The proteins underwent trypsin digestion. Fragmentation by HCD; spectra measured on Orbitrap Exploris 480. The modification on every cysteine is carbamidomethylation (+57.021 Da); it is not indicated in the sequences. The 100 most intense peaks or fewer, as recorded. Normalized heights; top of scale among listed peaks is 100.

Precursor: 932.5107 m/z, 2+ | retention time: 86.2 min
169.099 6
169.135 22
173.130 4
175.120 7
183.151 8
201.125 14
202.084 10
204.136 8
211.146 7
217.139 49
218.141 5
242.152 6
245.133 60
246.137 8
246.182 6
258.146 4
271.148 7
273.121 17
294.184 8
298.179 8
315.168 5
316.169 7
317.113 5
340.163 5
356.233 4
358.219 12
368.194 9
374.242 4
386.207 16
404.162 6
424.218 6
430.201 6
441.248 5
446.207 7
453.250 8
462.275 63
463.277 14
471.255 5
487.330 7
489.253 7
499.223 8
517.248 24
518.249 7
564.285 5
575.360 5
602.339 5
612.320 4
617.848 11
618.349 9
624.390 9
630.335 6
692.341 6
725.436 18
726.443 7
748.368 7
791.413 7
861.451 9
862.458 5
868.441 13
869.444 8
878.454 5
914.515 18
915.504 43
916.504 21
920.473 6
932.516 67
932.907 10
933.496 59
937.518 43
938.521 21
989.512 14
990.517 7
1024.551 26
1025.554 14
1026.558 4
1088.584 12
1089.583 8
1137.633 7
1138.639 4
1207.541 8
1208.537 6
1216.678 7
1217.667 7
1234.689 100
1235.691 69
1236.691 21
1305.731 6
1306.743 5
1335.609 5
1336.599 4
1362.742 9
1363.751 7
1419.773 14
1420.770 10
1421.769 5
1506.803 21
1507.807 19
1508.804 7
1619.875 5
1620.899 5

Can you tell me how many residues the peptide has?
It has 18 residues.

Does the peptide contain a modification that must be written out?
Modifications to report: none.

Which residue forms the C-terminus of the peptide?
Lysine, symbol K.

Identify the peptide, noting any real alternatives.
#1 LMISGGAPLSPDTHLQVK	99%

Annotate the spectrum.
1234.689 [y11], 1235.691 [y11 isotope], 932.516 [precursor²⁺], 245.133 [b2], 217.139 [a2], 937.518 [y8], 1024.551 [b11], 1236.691 [y11 2nd isotope], 1506.803 [y15], 938.521 [y8 isotope], 1507.807 [y15 isotope], 725.436 [y6], 273.121 [int(SGGA)], 201.125 [int(IS)], 1419.773 [y14], 1025.554 [b11 isotope], 358.219 [b3], 617.848 [y11²⁺], 1420.770 [y14 isotope], 202.084 [int(SGG)], 1362.742 [y13], 624.390 [y5], 618.349 [y11²⁺ isotope], 183.151 [int(PL-CO)], 298.179 [int(PLS)], 246.137 [b2 isotope], 1217.667 [y11-NH3], 487.330 [y4], 726.443 [y6 isotope], 1216.678 [y11-H2O], 1508.804 [y15 2nd isotope], 1137.633 [y10], 1363.751 [y13 isotope], 211.146 [int(PL)], 630.335 [b7], 169.099 [int(AP)], 246.182 [y2], 1305.731 [y12], 692.341 [int(PDTHLQ)], 242.152 [int(LQ)], 1619.875 [y16], 564.285 [int(PDTHL)], 218.141 [a2 isotope], 315.168 [int(ISGG)], 602.339 [a7], 1421.769 [y14 2nd isotope], 1306.743 [y12 isotope], 1138.639 [y10 isotope], 374.242 [y3], 1026.558 [b11 2nd isotope], 173.130 [int(IS-CO)], 612.320 [b7-H2O], 356.233 [y3-H2O], 258.146 [int(ISG)]

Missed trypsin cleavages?
Missed sites: 0.